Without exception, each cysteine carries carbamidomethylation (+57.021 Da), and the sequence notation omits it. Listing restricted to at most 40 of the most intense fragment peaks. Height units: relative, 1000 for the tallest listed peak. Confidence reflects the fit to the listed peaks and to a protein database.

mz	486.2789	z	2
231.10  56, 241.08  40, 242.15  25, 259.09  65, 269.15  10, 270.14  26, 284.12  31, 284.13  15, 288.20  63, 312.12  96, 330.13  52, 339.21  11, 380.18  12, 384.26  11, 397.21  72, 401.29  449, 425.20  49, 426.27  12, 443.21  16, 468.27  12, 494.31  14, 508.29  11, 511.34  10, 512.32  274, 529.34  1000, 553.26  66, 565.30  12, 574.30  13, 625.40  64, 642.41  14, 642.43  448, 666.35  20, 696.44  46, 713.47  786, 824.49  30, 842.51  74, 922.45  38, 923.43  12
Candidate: EEALQLIR
Match probability: 99%
Mods: none
Monoisotopic mass: 970.5447 Da
Mass error: -1.5 ppm
Bonds covered: 6 of 7
Neutral mass: 970.543 Da
Assigned peaks:
- a2, 231.10
- b2-H2O, 241.08
- internal LQ, 242.15
- b2, 259.09
- y2, 288.20
- b3-H2O, 312.12
- b3, 330.13
- y3-NH3, 384.26
- y3, 401.29
- b4-H2O, 425.20
- internal ALQL, 426.27
- b4, 443.21
- y4-H2O, 511.34
- y4-NH3, 512.32
- y4, 529.34
- b5-H2O, 553.26
- y5-NH3, 625.40
- y5, 642.43
- b6-H2O, 666.35
- y6-NH3, 696.44
- y6, 713.47
- y7-H2O, 824.49
- y7, 842.51

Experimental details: Material from Caulobacter vibrioides NA1000 was analysed. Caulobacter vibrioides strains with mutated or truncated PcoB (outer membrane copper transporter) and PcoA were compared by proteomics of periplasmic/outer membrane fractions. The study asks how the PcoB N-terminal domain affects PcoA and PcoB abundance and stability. The sample: strain: NA1000; medium: PYE. The enzyme used for digestion was trypsin. The mass spectrometer was timsTOF Pro.